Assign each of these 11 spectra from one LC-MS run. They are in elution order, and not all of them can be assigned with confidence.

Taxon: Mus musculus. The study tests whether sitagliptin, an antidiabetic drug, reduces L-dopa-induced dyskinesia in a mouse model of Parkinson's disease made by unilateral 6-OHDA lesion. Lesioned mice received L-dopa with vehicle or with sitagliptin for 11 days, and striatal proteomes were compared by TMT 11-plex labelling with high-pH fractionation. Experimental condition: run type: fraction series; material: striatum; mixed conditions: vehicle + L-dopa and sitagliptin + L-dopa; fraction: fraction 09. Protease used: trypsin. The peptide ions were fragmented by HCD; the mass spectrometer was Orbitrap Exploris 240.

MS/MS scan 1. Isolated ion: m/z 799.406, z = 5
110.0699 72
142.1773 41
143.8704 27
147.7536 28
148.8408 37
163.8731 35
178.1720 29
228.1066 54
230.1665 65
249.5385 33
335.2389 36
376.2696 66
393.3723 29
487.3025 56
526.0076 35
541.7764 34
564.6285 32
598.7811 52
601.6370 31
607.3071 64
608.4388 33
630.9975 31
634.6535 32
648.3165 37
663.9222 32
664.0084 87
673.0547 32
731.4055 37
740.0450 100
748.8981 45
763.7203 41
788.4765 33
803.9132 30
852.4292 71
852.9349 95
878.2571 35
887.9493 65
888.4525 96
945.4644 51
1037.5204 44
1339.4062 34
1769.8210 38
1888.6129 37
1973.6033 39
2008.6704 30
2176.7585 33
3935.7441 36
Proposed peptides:
- (+229.16)-TEEGLQ(+0.98)GHDHK(+229.16)EVALDAPSPDRTPEVSFDK(+229.16)	75%
- (+229.16)-TEEGLQGHDHK(+229.16)EVALDAPSPDRTPEVSFDK(+229.16) via the M+1 peak	10%
- something unlisted	15%
Fragment assignments for the leading candidate: 888.45 b6, 852.93 y13 2+ isotope, 110.07 imm(H), 852.43 y13 2+, 376.27 y1, 887.95 y14 2+, 230.17 cleaved tag, 945.46 b7, 1037.52 y17 2+, 541.78 b8 2+, 564.63 b11 3+, 803.91 y12 2+

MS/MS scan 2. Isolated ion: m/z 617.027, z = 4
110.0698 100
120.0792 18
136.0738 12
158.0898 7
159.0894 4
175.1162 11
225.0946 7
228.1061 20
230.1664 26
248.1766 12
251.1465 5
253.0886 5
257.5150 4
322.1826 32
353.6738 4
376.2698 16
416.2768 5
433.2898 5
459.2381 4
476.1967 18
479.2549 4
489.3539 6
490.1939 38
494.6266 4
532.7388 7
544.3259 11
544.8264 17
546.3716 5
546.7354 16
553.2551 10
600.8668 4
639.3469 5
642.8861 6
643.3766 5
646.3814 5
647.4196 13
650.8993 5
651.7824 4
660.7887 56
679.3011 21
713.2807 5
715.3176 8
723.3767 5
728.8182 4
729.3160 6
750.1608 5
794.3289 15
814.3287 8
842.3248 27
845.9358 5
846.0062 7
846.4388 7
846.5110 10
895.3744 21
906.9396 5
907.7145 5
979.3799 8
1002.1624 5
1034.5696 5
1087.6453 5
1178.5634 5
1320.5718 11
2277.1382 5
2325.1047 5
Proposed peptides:
- (+229.16)-YC(+57.02)C(+57.02)EHLLDHITN(+0.98)NQDFR	98%
Cleavages seen: 12 of 16
Fragment assignments: 110.07 imm(H), 660.79 b8 2+, 490.19 b5 2+, 322.18 y2, 842.32 b4, 230.17 cleaved tag, 679.30 y5, 895.37 y7, 120.08 imm(F), 546.74 b6 2+, 794.33 y6, 136.07 imm(Y), 175.12 y1, 1320.57 b8, 553.26 b2, 979.38 b5, 814.33 a4, 225.09 int(DH-CO), 158.09 y1-NH3, 729.32 b9 2+, 253.09 int(DH), 251.15 int(HL), 713.28 b3, 479.25 int(HLLD), 651.78 b8-H2O 2+

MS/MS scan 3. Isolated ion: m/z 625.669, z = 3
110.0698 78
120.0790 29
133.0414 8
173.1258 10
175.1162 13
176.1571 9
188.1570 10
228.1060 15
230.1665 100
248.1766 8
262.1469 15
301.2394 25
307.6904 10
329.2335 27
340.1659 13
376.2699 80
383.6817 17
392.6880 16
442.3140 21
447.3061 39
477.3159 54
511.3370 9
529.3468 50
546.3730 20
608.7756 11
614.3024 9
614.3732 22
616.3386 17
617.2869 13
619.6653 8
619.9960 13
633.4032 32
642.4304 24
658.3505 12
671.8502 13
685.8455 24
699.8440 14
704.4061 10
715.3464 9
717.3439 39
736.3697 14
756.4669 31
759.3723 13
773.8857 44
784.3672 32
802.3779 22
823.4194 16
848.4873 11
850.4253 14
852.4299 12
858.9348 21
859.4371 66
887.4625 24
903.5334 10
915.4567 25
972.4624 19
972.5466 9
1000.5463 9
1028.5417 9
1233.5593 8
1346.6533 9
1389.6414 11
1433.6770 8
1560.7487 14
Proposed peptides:
- (+229.16)-VLSLNFS(-18.01)EC(+57.02)HTK(+229.16)	75%
- (+229.16)-VLSLNFSE(-18.01)C(+57.02)HTK(+229.16)	15%
Fragment assignments for the leading candidate: 230.17 cleaved tag, 376.27 y1, 110.07 imm(H), 477.32 y2, 529.35 b3, 773.89 y11 2+, 717.34 y10 2+, 756.47 b5, 120.08 imm(F), 329.23 b1, 301.24 a1, 642.43 b4, 614.37 y3, 442.31 b2, 972.46 y6, 699.84 b10 2+, 617.29 y8 2+, 620.00 prec-NH3 3+, 608.78 y8-NH3 2+, 307.69 y3 2+, 903.53 b6, 511.34 b3-H2O, 1346.65 y9, 133.04 imm(C(cam)), 1233.56 y8, 1433.68 y10, 619.67 prec-H2O 3+

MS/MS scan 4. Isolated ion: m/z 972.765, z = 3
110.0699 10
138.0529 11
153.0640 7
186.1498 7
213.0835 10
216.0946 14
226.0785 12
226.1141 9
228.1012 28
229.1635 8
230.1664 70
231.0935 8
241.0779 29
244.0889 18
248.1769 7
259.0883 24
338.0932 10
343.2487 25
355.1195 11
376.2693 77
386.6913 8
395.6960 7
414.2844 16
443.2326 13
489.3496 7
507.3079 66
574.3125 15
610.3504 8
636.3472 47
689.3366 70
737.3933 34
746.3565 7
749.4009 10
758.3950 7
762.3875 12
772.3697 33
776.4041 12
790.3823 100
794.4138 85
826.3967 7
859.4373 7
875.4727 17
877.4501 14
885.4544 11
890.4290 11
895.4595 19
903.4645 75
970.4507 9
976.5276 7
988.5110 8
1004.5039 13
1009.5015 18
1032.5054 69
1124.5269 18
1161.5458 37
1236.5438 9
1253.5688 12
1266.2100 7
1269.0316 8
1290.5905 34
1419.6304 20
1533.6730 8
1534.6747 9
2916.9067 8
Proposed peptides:
- (+229.16)-LAC(+57.02)DTLEEEENEEDNTGTEMK(+229.16) via the M+1 peak	99%
Cleavages seen: 20 of 20
Fragment assignments: 790.38 b5, 794.41 y5, 376.27 y1, 903.46 b6, 689.34 b4, 230.17 cleaved tag, 1032.51 b7, 507.31 y2, 636.35 y3, 1161.55 b8, 737.39 y4, 1290.59 b9, 772.37 b5-H2O, 241.08 int(EE-H2O), 343.25 b1, 259.09 int(EE), 1419.63 b10, 895.46 y6, 1009.50 y7, 1124.53 y8, 244.09 int(EN), 875.47 a6, 414.28 b2, 574.31 b3, 216.09 int(NT), 877.45 y6-H2O, 776.40 y5-H2O, 226.08 int(EN-H2O), 1253.57 y9, 762.39 a5, 885.45 b6-H2O, 213.08 int(TE-H2O), 1236.54 y9-NH3, 1534.67 b11 isotope, 1533.67 b11, 231.09 int(TE)

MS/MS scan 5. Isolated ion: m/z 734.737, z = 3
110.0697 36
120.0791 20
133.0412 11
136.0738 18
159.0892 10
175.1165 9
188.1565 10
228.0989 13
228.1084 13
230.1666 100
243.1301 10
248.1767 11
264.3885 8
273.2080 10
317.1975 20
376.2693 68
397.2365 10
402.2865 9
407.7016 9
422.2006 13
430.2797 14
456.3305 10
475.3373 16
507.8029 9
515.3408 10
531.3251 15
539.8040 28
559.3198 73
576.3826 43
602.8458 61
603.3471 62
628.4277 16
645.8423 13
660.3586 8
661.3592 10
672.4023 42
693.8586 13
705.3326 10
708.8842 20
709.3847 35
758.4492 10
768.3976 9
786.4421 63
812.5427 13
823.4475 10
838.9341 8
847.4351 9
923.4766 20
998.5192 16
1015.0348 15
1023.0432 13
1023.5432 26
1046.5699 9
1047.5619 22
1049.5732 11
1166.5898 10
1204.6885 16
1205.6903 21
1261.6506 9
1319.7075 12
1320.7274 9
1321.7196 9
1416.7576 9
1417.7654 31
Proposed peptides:
- (+229.16)-SLELNPN(+0.98)NC(+57.02)TALLRK(+229.16)	99%
Cleavages seen: 8 of 14
Fragment assignments: 230.17 cleaved tag, 559.32 b3, 376.27 y1, 786.44 b5, 603.35 y8 2+ isotope, 602.85 y8 2+, 672.40 b4, 709.38 y10 2+ isotope, 1205.69 y8 isotope, 317.20 b1, 708.88 y10 2+, 1204.69 y8, 998.52 b7, 628.43 y3-NH3, 531.33 a3, 430.28 b2, 812.54 y5-NH3, 1319.71 y9, 133.04 imm(C(cam)), 758.45 a5, 515.34 y2-NH3, 1416.76 y10, 402.29 a2, 660.36 y9 2+

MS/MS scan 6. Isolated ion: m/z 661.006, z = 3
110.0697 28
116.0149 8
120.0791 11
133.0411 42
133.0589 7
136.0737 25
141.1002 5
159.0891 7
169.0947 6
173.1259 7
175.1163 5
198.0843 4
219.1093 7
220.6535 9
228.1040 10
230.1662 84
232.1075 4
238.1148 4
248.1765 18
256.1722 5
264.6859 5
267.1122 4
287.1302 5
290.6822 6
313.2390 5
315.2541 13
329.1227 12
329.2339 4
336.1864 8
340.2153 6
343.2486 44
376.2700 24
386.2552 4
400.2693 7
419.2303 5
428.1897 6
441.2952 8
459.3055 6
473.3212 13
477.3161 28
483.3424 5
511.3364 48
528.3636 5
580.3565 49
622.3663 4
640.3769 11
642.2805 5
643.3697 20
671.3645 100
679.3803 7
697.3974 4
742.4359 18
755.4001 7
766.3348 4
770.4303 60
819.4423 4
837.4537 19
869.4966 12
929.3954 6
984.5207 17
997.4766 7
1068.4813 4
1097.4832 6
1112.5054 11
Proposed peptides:
- (+229.16)-LPAC(+57.02)VVDC(+57.02)GT(-18.01)GYTK(+229.16)	85%
- something unlisted	15%
Cleavages seen: 11 of 13
Fragment assignments: 671.36 b4, 230.17 cleaved tag, 770.43 b5, 511.34 b3, 343.25 b1, 133.04 imm(C(cam)), 477.32 y2, 136.07 imm(Y), 376.27 y1, 643.37 a4, 837.45 y6, 742.44 a5, 984.52 b7, 315.25 a1, 869.50 b6, 329.12 int(PAC(+57.02)), 640.38 y3, 1112.51 y8, 679.38 y4-H2O, 997.48 y7, 169.09 int(PA), 459.31 y2-H2O, 428.19 int(PAC(+57.02)V), 483.34 a3, 419.23 y6 2+, 141.10 int(PA-CO), 642.28 int(PAC(+57.02)VVD), 198.08 int(GT(-18.01)G), 697.40 y4, 622.37 y3-H2O, 819.44 y6-H2O

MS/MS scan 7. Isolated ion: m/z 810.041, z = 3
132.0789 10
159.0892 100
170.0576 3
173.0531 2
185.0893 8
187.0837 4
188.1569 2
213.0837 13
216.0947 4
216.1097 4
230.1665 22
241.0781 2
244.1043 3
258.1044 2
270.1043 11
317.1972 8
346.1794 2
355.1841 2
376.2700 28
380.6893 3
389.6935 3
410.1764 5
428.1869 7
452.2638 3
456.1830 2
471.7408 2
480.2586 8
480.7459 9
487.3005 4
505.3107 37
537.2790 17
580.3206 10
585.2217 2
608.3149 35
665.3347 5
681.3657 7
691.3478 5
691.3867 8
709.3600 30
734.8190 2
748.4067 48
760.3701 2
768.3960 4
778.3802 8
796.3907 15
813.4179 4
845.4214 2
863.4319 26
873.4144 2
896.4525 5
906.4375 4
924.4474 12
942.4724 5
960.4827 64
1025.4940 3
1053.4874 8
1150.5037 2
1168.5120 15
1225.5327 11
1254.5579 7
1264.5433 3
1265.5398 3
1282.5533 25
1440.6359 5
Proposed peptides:
- (+229.16)-SYGATSQEN(+0.98)GGWPN(+0.98)GWEK(+229.16)	99%
Cleavages seen: 17 of 17
Fragment assignments: 159.09 imm(W), 960.48 y6, 748.41 y4, 505.31 y2, 608.31 b4, 709.36 b5, 376.27 y1, 863.43 y5, 1282.55 b11, 230.17 cleaved tag, 537.28 b3, 796.39 b6, 1168.51 b9, 213.08 int(PN(+0.98)), 924.45 b7, 1225.53 b10, 270.10 int(PN(+0.98)G), 580.32 a4, 480.75 y6 2+, 778.38 b6-H2O, 691.39 y3, 480.26 b2, 1053.49 b8, 317.20 b1, 185.09 int(PN(+0.98)-CO), 681.37 a5, 1254.56 a11, 896.45 a7, 691.35 b5-H2O, 942.47 y6-H2O, 906.44 b7-H2O, 768.40 a6, 216.11 int(GW-CO), 216.09 int(SQ), 487.30 y2-H2O, 244.10 int(GW), 1265.54 b11-H2O isotope, 1264.54 b11-H2O, 452.26 a2, 1025.49 a8, 845.42 y5-H2O, 456.18 int(GWPN(+0.98)), 173.05 int(N(+0.98)G), 585.22 int(PN(+0.98)GWE), 258.10 int(QE), 471.74 y6-H2O 2+, 1150.50 b9-H2O

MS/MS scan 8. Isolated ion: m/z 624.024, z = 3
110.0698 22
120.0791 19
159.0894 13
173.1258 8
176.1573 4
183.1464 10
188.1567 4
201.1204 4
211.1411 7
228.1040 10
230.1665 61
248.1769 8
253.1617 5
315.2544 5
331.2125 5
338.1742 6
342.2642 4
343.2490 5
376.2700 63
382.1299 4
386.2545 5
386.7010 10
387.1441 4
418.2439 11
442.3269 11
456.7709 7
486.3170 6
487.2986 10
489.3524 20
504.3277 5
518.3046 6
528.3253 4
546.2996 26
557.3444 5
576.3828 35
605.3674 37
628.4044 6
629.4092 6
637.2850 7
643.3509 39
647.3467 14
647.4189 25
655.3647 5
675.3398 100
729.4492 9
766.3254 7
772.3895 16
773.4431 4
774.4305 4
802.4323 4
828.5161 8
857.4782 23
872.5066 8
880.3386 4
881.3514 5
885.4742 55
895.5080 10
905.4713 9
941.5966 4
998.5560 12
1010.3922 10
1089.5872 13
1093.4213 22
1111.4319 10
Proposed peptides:
- (+229.16)-TSQEPLIVT(-18.01)WQK(+229.16)	75%
- something unlisted	25%
Fragment assignments: 675.34 b4, 376.27 y1, 230.17 cleaved tag, 885.47 b6, 546.30 b3, 857.48 a6, 772.39 b5, 647.35 a4, 159.09 imm(W), 998.56 b7, 418.24 b2, 487.30 y2-NH3, 872.51 y5, 486.32 y2-H2O, 518.30 a3, 331.21 b1, 504.33 y2, 773.44 y4

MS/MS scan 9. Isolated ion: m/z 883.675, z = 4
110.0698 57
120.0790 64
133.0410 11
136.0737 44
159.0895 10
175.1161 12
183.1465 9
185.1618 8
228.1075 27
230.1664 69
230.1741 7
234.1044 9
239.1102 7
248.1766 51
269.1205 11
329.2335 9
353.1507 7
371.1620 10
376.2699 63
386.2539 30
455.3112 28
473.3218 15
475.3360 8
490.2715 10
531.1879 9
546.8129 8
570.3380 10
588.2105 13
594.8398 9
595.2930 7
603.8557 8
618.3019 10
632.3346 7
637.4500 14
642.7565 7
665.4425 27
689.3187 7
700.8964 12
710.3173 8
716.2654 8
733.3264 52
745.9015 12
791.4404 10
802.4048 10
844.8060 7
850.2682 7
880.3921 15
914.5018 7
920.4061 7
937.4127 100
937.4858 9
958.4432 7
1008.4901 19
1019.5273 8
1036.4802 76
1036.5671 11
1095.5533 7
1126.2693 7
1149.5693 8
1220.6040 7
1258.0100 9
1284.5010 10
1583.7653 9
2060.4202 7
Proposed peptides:
- (+229.16)-VC(+57.02)EDFGVIATFDPK(+229.16)PIPGNWNGAGC(+57.02)HTN	99%
Cleavages seen: 15 of 27
Fragment assignments: 937.41 b6, 1036.48 b7, 230.17 cleaved tag, 120.08 imm(F), 110.07 imm(H), 733.33 b4, 455.31 int(PK(+229.16)), 665.44 int(PK(+229.16)PI), 1008.49 a7, 880.39 b5, 588.21 y5, 269.12 int(PGN), 133.04 imm(C(cam)), 570.34 int(DPK(+229.16)), 371.16 y3, 159.09 imm(W), 1284.50 y12, 618.30 b3, 329.23 b1, 531.19 y4, 234.10 y2, 716.27 y7, 1019.53 b14 2+, 1149.57 b8, 353.15 y3-H2O, 642.76 y12 2+, 1220.60 b9, 239.11 int(HT)

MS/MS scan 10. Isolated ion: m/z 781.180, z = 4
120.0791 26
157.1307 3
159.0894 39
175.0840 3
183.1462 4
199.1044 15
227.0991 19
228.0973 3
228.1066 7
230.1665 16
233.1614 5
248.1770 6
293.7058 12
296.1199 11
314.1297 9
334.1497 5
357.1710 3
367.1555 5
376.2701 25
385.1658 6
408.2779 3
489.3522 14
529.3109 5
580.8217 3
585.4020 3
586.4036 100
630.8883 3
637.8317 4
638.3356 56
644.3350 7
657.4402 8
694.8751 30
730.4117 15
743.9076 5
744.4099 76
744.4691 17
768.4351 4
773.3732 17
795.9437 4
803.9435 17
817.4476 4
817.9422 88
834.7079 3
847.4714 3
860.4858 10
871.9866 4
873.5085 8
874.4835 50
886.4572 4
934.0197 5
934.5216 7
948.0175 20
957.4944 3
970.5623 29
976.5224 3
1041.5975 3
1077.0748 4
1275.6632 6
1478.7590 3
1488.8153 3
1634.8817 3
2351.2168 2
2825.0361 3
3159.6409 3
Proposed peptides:
- (+229.16)-ESK(+100.02)K(+229.16)EDLVFIFWAPESAPLK(+229.16)	65%
- something unlisted	35%
Fragment assignments: 586.40 y3, 817.94 b9 2+, 744.41 b8 2+, 638.34 b6 2+, 874.48 b10 2+, 159.09 imm(W), 694.88 b7 2+, 970.56 y7, 120.08 imm(F), 376.27 y1, 948.02 b11 2+, 227.10 int(PE), 744.47 y5, 230.17 cleaved tag, 199.10 int(PE-CO), 489.35 y2, 293.71 y3 2+, 296.12 int(PES-H2O), 314.13 int(PES), 657.44 y4, 873.51 y6, 1275.66 b6, 385.17 int(APES), 334.15 int(FW), 1041.60 y8, 580.82 b5 2+, 1634.88 b9

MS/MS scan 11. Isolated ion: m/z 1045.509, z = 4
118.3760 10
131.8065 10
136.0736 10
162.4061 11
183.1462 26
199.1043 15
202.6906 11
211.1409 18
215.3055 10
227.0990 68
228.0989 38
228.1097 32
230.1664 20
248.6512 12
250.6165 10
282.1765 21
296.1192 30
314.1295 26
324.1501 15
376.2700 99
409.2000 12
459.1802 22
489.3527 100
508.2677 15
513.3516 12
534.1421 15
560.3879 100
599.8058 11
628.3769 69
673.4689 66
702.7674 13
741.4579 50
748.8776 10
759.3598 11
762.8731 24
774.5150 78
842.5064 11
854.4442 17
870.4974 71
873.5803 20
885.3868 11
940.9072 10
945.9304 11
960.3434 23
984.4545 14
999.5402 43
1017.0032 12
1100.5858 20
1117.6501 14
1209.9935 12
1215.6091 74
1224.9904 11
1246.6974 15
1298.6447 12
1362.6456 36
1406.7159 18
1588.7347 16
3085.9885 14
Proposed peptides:
- (+229.16)-GILDLEETDM(+15.99)PEPLAPESYPESIC(+57.02)EEDVTLALK(+229.16) via the M+1 peak	99%
Cleavages seen: 18 of 32
Fragment assignments: 489.35 y2, 560.39 y3, 376.27 y1, 774.52 y5, 1215.61 b9, 870.50 b6, 628.38 b4, 227.10 int(PE), 673.47 y4, 741.46 b5, 999.54 b7, 1362.65 b10, 296.12 int(PES-H2O), 183.15 int(PL-CO), 314.13 int(PES), 282.18 int(PLA), 230.17 cleaved tag, 873.58 y6, 1100.59 b8, 1406.72 y10, 211.14 int(PL), 1588.73 b12, 534.14 int(C(+57.02)EED), 324.15 int(PEP), 1246.70 y9, 199.10 int(PE-CO), 508.27 int(PEPLA), 1117.65 y8, 513.35 b3, 1298.64 b10-CH4SO, 842.51 a6, 136.07 imm(Y)